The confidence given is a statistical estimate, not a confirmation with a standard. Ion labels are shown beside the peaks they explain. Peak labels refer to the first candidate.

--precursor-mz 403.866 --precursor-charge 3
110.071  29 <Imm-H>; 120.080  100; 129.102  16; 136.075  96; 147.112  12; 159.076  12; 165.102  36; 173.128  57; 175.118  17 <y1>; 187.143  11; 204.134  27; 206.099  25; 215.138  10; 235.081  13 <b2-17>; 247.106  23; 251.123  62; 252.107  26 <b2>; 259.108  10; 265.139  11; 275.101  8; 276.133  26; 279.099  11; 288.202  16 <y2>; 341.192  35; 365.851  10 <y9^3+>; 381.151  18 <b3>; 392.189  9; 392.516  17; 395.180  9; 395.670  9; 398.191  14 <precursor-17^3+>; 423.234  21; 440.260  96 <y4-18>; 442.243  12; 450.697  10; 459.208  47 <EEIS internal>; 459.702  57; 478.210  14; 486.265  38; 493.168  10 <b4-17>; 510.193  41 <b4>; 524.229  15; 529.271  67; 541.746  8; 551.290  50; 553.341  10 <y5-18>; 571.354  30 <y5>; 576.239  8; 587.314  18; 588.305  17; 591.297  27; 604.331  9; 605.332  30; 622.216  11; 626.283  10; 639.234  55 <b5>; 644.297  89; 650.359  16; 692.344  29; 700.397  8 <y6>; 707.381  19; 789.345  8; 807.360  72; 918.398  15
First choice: NHEEEIST[Dehydrated]LR
ID confidence: low, 55%
Close rivals: NHEEEIS[Dehydrated]TLR (very low, 35%)
Species: Homo sapiens

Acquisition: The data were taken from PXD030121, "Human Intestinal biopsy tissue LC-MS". The specimen is from Homo sapiens. Sample conditions: material: colon biopsy tissue; clinical group: severe ulcerative colitis; treatment: none (no infliximab history). Protease used: trypsin. Spectra were acquired by HCD fragmentation; the instrument was Orbitrap Exploris 480.